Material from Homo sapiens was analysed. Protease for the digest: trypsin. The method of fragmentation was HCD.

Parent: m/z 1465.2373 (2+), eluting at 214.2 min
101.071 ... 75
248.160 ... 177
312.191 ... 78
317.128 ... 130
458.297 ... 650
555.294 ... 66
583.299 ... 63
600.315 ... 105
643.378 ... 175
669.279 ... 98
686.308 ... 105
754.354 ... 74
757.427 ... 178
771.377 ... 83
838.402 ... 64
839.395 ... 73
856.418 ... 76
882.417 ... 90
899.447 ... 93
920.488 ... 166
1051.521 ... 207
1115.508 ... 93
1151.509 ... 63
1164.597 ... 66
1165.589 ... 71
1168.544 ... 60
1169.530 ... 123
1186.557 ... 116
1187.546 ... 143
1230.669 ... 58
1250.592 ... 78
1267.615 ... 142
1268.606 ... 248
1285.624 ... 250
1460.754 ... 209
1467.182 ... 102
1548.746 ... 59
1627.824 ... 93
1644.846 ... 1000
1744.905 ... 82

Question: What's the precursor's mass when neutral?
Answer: 2928.460 Da, found by subtracting 1.00728 from the m/z and multiplying the difference by 2.

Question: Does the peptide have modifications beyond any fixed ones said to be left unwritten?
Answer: No modification to report.

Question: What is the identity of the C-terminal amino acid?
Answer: Lysine, written K.

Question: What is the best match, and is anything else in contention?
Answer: MGQLGLGNQTDAVPSPAQIMYNGQPITK, 0.99

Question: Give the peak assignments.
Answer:
248.16,y2+
458.30,y4+
643.38,y6+
757.43,y7+
920.49,y8+
1051.52,y9+
1164.60,y10+
1460.75,y13+
1644.85,y15+
1165.59,y22++
317.13,b3+
600.32,b6+
771.38,b8+
899.45,b9+
1115.51,b11+
1186.56,b12+
1285.62,b13+
1627.82,y15-NH3+
583.30,b6-NH3+
754.35,b8-NH3+
882.42,b9-NH3+
1168.54,b12-H2O+
1169.53,b12-NH3+
1267.62,b13-H2O+
1268.61,b13-NH3+
1548.75,b16-H2O+
312.19,PIT internal
101.07,Imm-Q

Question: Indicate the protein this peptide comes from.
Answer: Protein RCC2 (RCC2, Q9P258), residues 231 to 258.

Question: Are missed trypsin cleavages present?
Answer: Missed sites: 0.